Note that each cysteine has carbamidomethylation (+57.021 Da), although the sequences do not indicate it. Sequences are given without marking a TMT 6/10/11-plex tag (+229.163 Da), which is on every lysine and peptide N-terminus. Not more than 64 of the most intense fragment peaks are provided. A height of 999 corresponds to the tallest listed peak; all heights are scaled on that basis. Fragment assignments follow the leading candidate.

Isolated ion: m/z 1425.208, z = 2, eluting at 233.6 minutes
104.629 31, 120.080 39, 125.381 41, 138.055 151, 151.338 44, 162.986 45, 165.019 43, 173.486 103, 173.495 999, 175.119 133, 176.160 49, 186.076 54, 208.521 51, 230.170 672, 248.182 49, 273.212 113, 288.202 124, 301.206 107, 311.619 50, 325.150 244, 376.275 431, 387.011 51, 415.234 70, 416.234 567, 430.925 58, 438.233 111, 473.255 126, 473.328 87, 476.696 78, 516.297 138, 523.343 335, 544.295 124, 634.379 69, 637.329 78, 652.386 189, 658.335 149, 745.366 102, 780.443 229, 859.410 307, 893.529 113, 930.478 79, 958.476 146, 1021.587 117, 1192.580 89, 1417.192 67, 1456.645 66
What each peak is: 376.28 = y1+ +K, 523.34 = y2+ +F, 652.39 = y3+ +E, 780.44 = y4+ +Q, 893.53 = y5+ +I, 1021.59 = y6+ +Q, 301.21 = b1+ +A, 416.23 = b2+ +D, 473.26 = b3+ +G, 544.30 = b4+ +A, 658.34 = b5+ +N, 745.37 = b6+ +S, 859.41 = b7+ +N, 958.48 = b8+ +V, 1192.58 = b10+ +FS, 634.38 = y3-H2O+, 273.21 = a1+, 516.30 = a4+, 930.48 = a8+, 120.08 = imm(F), 230.17 = tag ion
Top candidate: ADGANSNVFSMFEQTQIQEFK
Conf.: confident, 99%
Molecular formula: C120[13C]8H195N29[15N]2O40S | Calculated monoisotopic mass: 2848.4107 Da | Protein: MYL2 (MYL2, Q8MHY0) | Residues: 10-30 | Protein's organism: Sus scrofa

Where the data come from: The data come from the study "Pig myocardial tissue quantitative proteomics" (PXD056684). Material from Sus scrofa domesticus was analysed. Sample details: strain: Large White; material: myocardial tissue. The protease used was trypsin. Instrument: Orbitrap Fusion; fragmentation: HCD.